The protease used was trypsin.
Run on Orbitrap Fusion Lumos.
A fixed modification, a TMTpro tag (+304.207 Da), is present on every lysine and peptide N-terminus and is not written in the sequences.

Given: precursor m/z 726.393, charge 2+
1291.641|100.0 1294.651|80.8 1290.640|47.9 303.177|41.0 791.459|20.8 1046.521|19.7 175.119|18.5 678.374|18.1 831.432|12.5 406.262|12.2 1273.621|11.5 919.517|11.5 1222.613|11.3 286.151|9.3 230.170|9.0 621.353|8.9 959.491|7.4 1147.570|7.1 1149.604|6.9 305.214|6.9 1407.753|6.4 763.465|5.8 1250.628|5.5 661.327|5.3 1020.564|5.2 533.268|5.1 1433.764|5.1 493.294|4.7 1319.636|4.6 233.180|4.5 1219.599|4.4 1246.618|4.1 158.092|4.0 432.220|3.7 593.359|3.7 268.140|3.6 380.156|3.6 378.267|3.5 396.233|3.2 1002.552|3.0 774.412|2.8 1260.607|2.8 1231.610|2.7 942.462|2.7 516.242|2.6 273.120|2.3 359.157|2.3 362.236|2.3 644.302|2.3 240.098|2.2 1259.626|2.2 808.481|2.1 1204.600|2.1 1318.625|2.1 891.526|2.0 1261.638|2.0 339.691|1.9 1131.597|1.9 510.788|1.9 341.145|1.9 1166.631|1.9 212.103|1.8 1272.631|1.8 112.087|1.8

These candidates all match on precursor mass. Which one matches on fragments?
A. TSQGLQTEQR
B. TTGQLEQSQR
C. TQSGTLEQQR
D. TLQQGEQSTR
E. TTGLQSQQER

Answer: A (TSQGLQTEQR). Tally of matched b and y ions: 17 for A, 5 for B, 9 for C, 3 for D and 5 for E.

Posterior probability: 0.99
Ion assignments:
y2	303.18
b5	791.46
y9	1046.52
y1	175.12
b4	678.37
y7	831.43
b1	406.26
b6	919.52
y2-17	286.15
b3	621.35
y8	959.49
b8	1149.60
whole tag	305.21
a5	763.47
y5	661.33
b7	1020.56
y4	533.27
b2	493.29
y1-17	158.09
y3	432.22
a3	593.36
a1	378.27
b7-18	1002.55
y6	774.41
y8-17	942.46
y4-17	516.24
internal SQG	273.12
internal QTE	359.16
y5-17	644.30
a6	891.53
b8-18	1131.60
internal QTE-18	341.15
imm(R-17)	112.09